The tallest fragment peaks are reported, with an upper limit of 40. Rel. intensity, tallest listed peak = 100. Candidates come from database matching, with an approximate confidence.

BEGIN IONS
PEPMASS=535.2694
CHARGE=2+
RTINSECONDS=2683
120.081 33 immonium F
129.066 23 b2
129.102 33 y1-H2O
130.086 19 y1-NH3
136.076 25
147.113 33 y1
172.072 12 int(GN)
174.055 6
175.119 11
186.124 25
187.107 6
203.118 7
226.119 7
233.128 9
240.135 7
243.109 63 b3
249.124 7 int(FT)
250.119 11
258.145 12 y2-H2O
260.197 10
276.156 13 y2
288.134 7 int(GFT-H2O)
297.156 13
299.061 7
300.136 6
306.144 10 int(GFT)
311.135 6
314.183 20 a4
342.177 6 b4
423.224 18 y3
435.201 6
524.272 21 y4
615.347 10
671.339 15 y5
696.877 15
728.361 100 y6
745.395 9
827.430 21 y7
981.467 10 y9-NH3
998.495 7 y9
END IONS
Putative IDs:
1. AGNVGFTFEK	0.99
Elemental formula: C49H72N12O15; Error: +0.2 ppm; Backbone bonds with an ion: 9 of 9; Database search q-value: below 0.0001; Protein: Transcobalamin-like C-terminal domain-containing protein (tcn2, A0A8C4IJE5); Residues: 361-370; Observed mass: 1068.524 Da

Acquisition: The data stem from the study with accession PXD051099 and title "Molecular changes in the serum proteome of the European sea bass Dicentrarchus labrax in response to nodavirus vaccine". Species of origin: Dicentrarchus labrax. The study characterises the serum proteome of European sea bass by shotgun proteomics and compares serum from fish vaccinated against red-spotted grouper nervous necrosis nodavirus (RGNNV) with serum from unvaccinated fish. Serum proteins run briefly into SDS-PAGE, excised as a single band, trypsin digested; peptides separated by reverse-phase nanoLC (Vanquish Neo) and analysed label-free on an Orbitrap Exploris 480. The sample: material: blood serum. The sample was digested using trypsin. Instrument for these spectra: Orbitrap Exploris 480.